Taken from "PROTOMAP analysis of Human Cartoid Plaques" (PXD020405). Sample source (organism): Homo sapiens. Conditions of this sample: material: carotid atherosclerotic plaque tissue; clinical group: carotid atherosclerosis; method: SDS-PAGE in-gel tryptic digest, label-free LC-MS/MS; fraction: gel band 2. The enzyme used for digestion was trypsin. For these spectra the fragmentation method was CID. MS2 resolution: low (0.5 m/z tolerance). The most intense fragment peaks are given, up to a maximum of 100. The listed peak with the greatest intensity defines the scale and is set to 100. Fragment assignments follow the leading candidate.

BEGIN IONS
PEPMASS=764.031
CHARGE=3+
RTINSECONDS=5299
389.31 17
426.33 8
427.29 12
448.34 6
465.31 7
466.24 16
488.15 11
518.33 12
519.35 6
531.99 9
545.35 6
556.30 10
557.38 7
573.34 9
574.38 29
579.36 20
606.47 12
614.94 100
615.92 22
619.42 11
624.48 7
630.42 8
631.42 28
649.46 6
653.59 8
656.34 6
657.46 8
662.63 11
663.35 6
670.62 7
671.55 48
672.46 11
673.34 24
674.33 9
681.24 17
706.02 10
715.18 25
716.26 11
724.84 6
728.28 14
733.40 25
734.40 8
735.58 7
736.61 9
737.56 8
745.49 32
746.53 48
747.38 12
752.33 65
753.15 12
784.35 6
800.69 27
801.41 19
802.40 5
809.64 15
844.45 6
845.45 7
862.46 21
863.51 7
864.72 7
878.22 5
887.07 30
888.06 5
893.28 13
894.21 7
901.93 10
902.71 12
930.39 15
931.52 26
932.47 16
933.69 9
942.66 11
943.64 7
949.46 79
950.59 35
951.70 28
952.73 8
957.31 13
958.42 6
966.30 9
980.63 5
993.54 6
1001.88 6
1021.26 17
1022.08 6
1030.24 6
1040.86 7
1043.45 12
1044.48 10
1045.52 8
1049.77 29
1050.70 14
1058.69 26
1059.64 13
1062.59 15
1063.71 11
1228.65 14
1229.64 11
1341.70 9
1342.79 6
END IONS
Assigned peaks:
m/z 389.31: y3
m/z 518.33: y4
m/z 619.42: y5
m/z 733.40: y6
m/z 862.46: y7
m/z 949.46: y8
m/z 1062.59: y9
m/z 531.99: y9++
m/z 624.48: y11++
m/z 681.24: y12++
m/z 745.49: y13++
m/z 809.64: y15++
m/z 901.93: y17++
m/z 966.30: y18++
m/z 1030.24: y19++
m/z 488.15: b4
m/z 545.35: b5
m/z 673.34: b6
m/z 801.41: b8
m/z 930.39: b9
m/z 1043.45: b10
m/z 579.36: b11++
m/z 1228.65: b12
m/z 614.94: b12++
m/z 1341.70: b13
m/z 671.55: b13++
m/z 887.07: b17++
m/z 1058.69: b20++
m/z 844.45: y7-H2O
m/z 845.45: y7-NH3
m/z 931.52: y8-H2O
m/z 656.34: b6-NH3
m/z 784.35: b8-NH3
m/z 706.02: b14-H2O++
m/z 519.35: y4 isotope
m/z 674.33: b6 isotope
m/z 734.40: y6 isotope
m/z 802.40: b8 isotope
m/z 863.51: y7 isotope
m/z 950.59: y8 isotope
m/z 1044.48: b10 isotope
m/z 1063.71: y9 isotope
m/z 1229.64: b12 isotope
m/z 1342.79: b13 isotope
Candidate: GC[Propionamide]QQGQGAEINAISENTETLR
Chance of being right: 70%
Precursor neutral mass: 2289.071 Da